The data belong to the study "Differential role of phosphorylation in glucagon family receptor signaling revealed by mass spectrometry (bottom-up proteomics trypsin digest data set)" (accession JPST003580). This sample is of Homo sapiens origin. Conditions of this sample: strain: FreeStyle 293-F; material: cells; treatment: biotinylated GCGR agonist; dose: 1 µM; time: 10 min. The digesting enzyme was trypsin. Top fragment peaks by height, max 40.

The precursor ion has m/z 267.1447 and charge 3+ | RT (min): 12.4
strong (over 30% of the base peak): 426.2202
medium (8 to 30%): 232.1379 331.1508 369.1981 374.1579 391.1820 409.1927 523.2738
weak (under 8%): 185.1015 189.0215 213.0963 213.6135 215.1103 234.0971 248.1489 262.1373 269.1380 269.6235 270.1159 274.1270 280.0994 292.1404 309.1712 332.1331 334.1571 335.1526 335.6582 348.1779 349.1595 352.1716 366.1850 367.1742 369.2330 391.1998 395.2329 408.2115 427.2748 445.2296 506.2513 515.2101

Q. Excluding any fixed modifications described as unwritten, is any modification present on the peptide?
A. Nope.

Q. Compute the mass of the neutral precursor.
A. Neutral mass: 798.412 Da; formula: (m/z − 1.00728) × 3.

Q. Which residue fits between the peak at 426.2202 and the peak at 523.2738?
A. Observed difference: 97.0536. Matching residue: proline (P). Residue mass: 97.0528.

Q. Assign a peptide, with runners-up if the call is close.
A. IYPGHGR
Assignment confidence: very high

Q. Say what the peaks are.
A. 185.10 y3(2+), 213.61 y4(2+), 215.11 y2-NH3, 232.14 y2, 262.14 y5(2+), 292.14 int. PGH, 335.15 y6-NH3(2+), 349.16 int. PGHG, 352.17 y3-NH3, 369.20 y3, 408.21 y4-H2O, 409.19 y4-NH3, 426.22 y4, 506.25 y5-NH3, 523.27 y5

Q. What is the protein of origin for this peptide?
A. Large ribosomal subunit protein eL24 (RPL24, P83731), residues 13 to 19.

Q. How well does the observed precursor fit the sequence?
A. Theory gives m/z 267.1452; the error is then -1.7 ppm.

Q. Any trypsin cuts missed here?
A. None were missed.

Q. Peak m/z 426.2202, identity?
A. That peak, m/z 426.2202, is y4: the last 4 residues (GHGR), charge 1+.